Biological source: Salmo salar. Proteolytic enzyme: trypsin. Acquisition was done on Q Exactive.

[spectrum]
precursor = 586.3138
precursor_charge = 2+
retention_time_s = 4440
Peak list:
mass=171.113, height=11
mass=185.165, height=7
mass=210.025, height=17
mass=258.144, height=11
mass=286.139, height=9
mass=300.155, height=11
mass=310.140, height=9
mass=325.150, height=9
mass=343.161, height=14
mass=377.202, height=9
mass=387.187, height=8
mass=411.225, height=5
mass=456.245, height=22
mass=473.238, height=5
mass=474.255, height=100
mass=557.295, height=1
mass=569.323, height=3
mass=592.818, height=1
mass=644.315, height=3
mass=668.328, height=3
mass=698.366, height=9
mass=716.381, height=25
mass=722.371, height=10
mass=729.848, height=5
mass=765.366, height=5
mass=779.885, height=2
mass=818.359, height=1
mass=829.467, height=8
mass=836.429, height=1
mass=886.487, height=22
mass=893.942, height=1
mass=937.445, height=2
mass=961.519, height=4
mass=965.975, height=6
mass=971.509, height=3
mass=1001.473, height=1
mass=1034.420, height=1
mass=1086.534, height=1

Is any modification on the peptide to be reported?
The answer is no.

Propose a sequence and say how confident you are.
GDLGIEIPTEK - secure

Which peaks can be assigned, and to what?
377.202 y3; 474.255 y4; 716.381 y6; 829.467 y7; 886.487 y8; 286.139 b3; 343.161 b4; 456.245 b5; 698.366 b7; 569.323 y5-18; 325.150 b4-18; 258.144 a3; 171.113 int LG; 300.155 int GIE

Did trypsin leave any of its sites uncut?
There are none.

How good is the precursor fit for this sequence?
Error in ppm: -0.1 (calculated m/z 586.3139).

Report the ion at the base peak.
The peak at m/z 474.255 comes from y4, that is, the last 4 residues (PTEK), charge 1+.